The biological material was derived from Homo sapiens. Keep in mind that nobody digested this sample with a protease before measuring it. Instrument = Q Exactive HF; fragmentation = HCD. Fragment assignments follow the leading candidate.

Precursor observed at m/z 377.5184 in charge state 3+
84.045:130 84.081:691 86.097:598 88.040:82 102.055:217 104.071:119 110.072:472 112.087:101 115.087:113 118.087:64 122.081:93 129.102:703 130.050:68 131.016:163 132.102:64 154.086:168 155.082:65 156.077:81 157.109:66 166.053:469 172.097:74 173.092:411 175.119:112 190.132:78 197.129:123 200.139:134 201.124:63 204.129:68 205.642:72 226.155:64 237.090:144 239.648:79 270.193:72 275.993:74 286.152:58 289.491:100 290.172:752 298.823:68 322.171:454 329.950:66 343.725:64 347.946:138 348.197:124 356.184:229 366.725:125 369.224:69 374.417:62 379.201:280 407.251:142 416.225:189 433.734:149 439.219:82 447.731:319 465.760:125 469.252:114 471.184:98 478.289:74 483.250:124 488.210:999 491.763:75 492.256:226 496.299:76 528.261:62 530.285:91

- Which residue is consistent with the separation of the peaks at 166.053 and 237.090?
  The gap comes to 71.037. The residue that fits is alanine (A), residue mass 71.037.

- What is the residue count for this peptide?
  Residues: 9.

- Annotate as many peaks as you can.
  166.053,y1 +M[Oxidation]
237.090,y2 +A
322.171,y5^2 +LRH
286.152,b2 +RE
488.210,b4 +SD
379.201,b6^2 +LR
447.731,b7^2 +H
483.250,b8^2 +A
173.092,y2-CH4SO
290.172,y5-CH4SO^2
471.184,b4-NH3
439.219,b7-NH3^2
356.184,precursor-CH4SO^3
407.251,LRH internal
478.289,LRHA internal
84.045,immonium E-H2O
86.097,immonium L/I
88.040,immonium D
102.055,immonium E
110.072,immonium H
112.087,immonium R-NH3

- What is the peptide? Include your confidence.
  1. RESDLRHAM[Oxidation]: high, 99%

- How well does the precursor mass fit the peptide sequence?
  Theoretical m/z = 377.5172, thus error = +3.1 ppm.

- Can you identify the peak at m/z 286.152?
  The ion b2 gives the peak at m/z 286.152; it corresponds to the first 2 residues (RE), charge 1+.

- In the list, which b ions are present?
  b2, b4, b6, b7 and b8.